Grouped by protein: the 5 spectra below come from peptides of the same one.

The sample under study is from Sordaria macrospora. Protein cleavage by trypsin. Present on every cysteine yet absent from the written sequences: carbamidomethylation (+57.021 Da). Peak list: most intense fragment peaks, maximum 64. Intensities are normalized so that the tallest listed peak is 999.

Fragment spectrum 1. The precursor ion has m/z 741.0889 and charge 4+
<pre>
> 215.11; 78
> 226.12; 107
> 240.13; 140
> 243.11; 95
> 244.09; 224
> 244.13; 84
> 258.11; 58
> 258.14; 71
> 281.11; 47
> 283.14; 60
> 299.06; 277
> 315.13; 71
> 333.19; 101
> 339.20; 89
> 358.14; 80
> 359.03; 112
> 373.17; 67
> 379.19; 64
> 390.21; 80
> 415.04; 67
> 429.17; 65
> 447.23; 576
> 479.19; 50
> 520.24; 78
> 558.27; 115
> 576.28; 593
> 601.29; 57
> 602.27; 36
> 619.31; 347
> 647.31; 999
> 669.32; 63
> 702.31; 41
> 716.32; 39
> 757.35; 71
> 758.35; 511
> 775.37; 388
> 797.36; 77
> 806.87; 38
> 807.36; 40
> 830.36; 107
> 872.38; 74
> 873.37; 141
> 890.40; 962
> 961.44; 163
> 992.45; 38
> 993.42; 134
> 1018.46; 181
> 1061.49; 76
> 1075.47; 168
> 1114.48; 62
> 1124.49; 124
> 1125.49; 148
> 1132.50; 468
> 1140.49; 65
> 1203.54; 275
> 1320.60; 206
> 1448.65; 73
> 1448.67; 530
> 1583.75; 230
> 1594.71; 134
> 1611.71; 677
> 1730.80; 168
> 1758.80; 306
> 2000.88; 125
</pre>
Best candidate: DKEFVKEEWEQYFAGGGADQAEGGWK
Estimated probability: 99%
Annotation:
226.12 → b2-H2O
240.13 → internal KE-H2O
243.11 → internal AGGG
244.09 → internal DQ
244.13 → b2
258.11 → internal EQ
258.14 → internal KE
315.13 → internal ADQ
333.19 → y2
373.17 → b3
379.19 → y7-H2O^2
390.21 → y3
447.23 → y4
520.24 → b4
558.27 → y5-H2O
576.28 → y5
601.29 → b5-H2O
602.27 → y13^2
619.31 → b5
647.31 → y6
716.32 → b11-NH3^2
758.35 → y7-NH3
775.37 → y7
797.36 → b12-H2O^2
872.38 → y8-H2O
873.37 → y8-NH3
890.40 → y8
961.44 → y9
1018.46 → y10
1075.47 → y11
1114.48 → y12-H2O
1132.50 → y12
1203.54 → y13
1320.60 → b10
1448.67 → b11
1583.75 → a12
1594.71 → b12-NH3
1611.71 → b12
1730.80 → a13
1758.80 → b13

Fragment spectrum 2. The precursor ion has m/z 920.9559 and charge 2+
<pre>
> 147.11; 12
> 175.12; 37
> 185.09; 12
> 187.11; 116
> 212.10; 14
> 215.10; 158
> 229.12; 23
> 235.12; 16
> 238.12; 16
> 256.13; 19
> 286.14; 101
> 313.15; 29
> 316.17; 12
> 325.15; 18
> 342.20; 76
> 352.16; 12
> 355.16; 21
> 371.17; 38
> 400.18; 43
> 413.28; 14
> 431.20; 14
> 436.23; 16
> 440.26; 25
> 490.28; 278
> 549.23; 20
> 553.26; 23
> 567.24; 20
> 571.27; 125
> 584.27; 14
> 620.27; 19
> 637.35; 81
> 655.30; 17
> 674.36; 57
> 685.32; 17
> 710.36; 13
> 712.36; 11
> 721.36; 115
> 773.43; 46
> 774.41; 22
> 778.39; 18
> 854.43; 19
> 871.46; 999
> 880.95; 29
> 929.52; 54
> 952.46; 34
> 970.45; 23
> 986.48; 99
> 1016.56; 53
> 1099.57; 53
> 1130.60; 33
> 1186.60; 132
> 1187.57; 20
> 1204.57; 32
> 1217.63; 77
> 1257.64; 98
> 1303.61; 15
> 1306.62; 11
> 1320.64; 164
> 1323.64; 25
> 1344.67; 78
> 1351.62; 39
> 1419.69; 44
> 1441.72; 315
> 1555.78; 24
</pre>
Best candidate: DVANPSASLDPHFPAFR
Estimated probability: 99%
Annotation:
175.12 → y1
185.09 → internal PS
187.11 → a2
212.10 → internal NP
215.10 → b2
229.12 → internal LD
235.12 → internal PH
238.12 → internal PSA-H2O
256.13 → internal PSA
286.14 → b3
400.18 → b4
490.28 → y4
567.24 → b6-NH3
571.27 → internal PSASLD
584.27 → b6
637.35 → y5
655.30 → b7
712.36 → y13-H2O^2
721.36 → y13^2
774.41 → y6
778.39 → y14^2
854.43 → y7-NH3
871.46 → y7
970.45 → b10
986.48 → y8
1099.57 → y9
1186.60 → y10
1204.57 → b12
1257.64 → y11
1323.64 → a13
1344.67 → y12
1351.62 → b13
1441.72 → y13
1555.78 → y14

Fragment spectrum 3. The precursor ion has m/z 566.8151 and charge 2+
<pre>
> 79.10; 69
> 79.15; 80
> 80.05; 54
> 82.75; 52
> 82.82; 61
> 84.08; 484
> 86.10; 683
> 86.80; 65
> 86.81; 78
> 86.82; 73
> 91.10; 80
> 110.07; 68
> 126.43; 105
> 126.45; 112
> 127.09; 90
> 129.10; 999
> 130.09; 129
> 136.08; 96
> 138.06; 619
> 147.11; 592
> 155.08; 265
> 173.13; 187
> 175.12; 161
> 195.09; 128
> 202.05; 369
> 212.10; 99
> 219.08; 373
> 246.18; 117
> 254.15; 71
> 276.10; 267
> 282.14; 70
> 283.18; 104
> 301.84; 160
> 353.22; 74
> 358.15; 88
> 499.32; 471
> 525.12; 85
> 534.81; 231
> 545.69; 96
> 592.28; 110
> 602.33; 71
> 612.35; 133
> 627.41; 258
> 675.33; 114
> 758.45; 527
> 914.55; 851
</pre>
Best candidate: AM[+15.9949]GVMKPGVVK
Estimated probability: 99%
Annotation:
84.08 → immonium K-NH3
129.10 → y1-H2O
130.09 → y1-NH3
147.11 → y1
155.08 → b2-CH4SO
212.10 → b3-CH4SO
219.08 → b2
246.18 → y2
254.15 → internal PGV
276.10 → b3
283.18 → internal KPG
499.32 → y5
627.41 → y6
758.45 → y7
914.55 → y9

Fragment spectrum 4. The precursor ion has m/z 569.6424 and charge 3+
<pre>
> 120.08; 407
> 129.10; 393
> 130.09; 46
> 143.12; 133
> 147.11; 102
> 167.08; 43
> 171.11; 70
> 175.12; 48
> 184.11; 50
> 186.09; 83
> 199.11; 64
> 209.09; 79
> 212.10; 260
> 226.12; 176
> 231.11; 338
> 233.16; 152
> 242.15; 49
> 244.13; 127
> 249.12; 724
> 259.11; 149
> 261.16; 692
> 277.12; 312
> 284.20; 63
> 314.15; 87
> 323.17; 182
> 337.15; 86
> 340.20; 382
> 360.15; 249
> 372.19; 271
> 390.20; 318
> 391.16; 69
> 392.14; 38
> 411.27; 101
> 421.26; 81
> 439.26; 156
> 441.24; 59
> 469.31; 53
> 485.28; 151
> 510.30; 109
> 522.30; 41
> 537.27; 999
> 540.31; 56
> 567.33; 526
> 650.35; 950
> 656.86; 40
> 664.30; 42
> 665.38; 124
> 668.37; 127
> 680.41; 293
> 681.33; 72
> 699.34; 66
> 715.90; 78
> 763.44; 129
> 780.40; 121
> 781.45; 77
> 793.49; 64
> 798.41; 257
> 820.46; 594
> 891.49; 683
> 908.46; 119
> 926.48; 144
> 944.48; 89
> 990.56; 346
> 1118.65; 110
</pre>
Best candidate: EFTPNKVAGILFENK
Estimated probability: 99%
Annotation:
120.08 → immonium F
129.10 → y1-H2O
130.09 → y1-NH3
143.12 → internal VA-CO
147.11 → y1
171.11 → internal VA
184.11 → internal PN-CO
199.11 → internal TP
212.10 → internal PN
242.15 → internal AGI
244.13 → y2-NH3
249.12 → a2
259.11 → b2-H2O
261.16 → y2
277.12 → b2
284.20 → internal GIL
340.20 → internal PNK
360.15 → b3-H2O
372.19 → y3-H2O
390.20 → y3
391.16 → internal FEN
439.26 → internal PNKV
441.24 → internal TPNK
510.30 → internal PNKVA
537.27 → y4
567.33 → internal PNKVAG
650.35 → y5
656.86 → y12-NH3^2
665.38 → y12^2
699.34 → b6-H2O
715.90 → y13^2
763.44 → y6
798.41 → b7-H2O
820.46 → y7
891.49 → y8
926.48 → b9-H2O
944.48 → b9
990.56 → y9
1118.65 → y10

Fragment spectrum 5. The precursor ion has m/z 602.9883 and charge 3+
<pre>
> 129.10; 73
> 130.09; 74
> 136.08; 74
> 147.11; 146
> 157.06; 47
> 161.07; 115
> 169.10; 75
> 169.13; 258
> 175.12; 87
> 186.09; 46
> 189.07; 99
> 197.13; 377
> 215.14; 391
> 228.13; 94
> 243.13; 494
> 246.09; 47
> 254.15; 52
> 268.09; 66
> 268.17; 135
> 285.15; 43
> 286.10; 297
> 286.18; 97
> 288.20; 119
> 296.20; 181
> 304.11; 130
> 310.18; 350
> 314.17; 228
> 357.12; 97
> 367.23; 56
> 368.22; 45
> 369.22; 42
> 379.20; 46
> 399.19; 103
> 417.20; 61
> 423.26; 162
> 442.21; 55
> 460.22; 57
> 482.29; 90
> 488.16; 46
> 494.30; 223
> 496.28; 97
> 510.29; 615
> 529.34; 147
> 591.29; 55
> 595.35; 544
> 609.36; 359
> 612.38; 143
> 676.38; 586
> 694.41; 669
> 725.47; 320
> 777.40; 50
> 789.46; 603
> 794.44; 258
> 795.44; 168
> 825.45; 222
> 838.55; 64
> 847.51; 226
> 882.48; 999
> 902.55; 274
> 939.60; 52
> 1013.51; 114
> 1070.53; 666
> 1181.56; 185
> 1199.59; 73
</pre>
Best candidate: LEAPVVQGMGMVTALYK
Estimated probability: 99%
Annotation:
129.10 → y1-H2O
130.09 → y1-NH3
136.08 → immonium Y
147.11 → y1
161.07 → internal GM-CO
169.10 → internal AP
169.13 → internal PV-CO
186.09 → internal QG
189.07 → internal GM
197.13 → internal PV
215.14 → a2
228.13 → internal VQ
243.13 → b2
246.09 → internal GMG
268.17 → internal APV
285.15 → internal VQG
286.18 → a3
296.20 → internal PVV
310.18 → y2
314.17 → b3
367.23 → internal APVV
423.26 → y3
482.29 → a5
494.30 → y4
510.29 → b5
591.29 → y11-NH3^2
595.35 → y5
609.36 → b6
694.41 → y6
777.40 → b8-NH3
794.44 → b8
825.45 → y7
882.48 → y8
1013.51 → y9
1070.53 → y10
1181.56 → y11-NH3

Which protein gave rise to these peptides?
glucan endo-1,3-beta-D-glucosidase (SMACR_03868, A0A8S8ZQ42).

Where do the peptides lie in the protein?
LEAPVVQGMGMVTALYK (346-362), AMGVMKPGVVK (380-390), DVANPSASLDPHFPAFR (722-738), EFTPNKVAGILFENK (820-834), DKEFVKEEWEQYFAGGGADQAEGGWK (865-890).

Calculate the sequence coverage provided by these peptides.
Coverage = 86/1074 residues = 8%.